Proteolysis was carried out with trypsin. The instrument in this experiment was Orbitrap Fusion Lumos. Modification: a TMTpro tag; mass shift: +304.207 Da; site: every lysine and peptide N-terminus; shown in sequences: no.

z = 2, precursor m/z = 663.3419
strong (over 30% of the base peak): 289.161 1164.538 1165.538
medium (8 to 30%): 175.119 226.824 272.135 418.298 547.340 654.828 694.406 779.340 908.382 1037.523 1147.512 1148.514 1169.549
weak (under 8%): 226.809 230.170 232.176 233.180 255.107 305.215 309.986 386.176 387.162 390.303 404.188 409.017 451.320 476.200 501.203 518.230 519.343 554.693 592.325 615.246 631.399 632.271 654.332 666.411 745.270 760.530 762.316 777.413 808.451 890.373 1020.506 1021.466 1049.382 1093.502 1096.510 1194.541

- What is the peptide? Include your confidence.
  LEFNNDNR [secure, 99%]

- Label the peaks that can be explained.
  175.12 (y1), 272.14 (y2-NH3), 289.16 (y2), 305.22 (tag ion), 386.18 (y3-H2O), 387.16 (y3-NH3), 390.30 (a1), 404.19 (y3), 418.30 (b1), 501.20 (y4-NH3), 518.23 (y4), 519.34 (a2), 547.34 (b2), 615.25 (y5-NH3), 632.27 (y5), 654.33 (parent-H2O++), 654.83 (parent-NH3++), 666.41 (a3), 694.41 (b3), 762.32 (y6-NH3), 779.34 (y6), 808.45 (b4), 890.37 (y7-H2O), 908.38 (y7), 1037.52 (b6)